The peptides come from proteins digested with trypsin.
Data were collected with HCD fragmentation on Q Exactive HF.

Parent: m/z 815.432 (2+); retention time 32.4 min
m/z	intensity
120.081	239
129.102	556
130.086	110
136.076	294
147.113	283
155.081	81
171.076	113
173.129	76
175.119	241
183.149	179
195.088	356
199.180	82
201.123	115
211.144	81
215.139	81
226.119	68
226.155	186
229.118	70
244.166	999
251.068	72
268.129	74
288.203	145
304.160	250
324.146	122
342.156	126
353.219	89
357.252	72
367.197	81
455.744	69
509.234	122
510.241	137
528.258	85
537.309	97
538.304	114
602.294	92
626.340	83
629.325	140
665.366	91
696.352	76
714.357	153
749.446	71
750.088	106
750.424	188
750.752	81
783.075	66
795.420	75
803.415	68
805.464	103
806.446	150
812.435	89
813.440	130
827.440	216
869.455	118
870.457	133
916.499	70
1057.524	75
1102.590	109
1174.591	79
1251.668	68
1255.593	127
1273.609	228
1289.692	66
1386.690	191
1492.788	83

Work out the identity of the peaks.
147.113	y1 +K
244.166	y2 +P
357.252	y3 +I
803.415	y7
916.499	y8 +I
1102.590	y10 +SV
1492.788	y14
195.088	b2 +HG
342.156	b3 +F
528.258	b5 +SV
714.357	b7 +SV
827.440	b8 +I
1057.524	b10 +TE
1273.609	b12 +SE
1386.690	b13 +I
129.102	y1-H2O
130.086	y1-NH3
226.155	y2-H2O
324.146	b3-H2O
510.241	b5-H2O
696.352	b7-H2O
455.744	b9-H2O++
1255.593	b12-H2O
183.149	internal-IP-CO
211.144	internal-IP
215.139	internal-IT
120.081	immonium F

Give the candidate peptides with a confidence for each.
HGFSVSVITESEIPK - confident, 99%